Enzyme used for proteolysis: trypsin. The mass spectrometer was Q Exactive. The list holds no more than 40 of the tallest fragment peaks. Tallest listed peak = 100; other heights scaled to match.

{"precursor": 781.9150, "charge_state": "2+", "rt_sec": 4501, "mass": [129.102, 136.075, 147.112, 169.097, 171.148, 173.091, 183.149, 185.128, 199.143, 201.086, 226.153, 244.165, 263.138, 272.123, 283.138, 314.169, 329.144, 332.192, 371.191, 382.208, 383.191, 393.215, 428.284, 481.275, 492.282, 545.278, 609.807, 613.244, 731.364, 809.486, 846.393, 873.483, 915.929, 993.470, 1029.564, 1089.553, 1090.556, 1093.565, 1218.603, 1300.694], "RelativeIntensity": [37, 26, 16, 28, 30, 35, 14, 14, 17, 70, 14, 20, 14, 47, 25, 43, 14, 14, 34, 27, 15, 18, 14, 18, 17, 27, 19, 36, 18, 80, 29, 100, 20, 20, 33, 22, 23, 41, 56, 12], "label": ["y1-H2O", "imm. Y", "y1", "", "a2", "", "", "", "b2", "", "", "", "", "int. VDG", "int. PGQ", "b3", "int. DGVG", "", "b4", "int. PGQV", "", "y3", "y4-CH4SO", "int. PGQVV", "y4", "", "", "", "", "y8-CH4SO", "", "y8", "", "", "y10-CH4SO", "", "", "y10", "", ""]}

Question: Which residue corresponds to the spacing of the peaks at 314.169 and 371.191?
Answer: The gap comes to 57.022. The residue that fits is glycine (G), residue mass 57.021.

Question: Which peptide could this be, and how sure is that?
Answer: VVDGVGYPGQVVM[+15.9949]VK (confident, 99%)

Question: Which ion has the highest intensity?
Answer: m/z 873.483 is due to y8, that is, the last 8 residues (PGQVVMVK), charge 1+.

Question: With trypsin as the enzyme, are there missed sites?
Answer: Missed cleavages: none.

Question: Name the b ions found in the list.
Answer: b2, b3 and b4.

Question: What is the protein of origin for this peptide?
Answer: Large ribosomal subunit protein bL9m (MEDL_27587, A0A8S3RXI4), residues 82 to 96.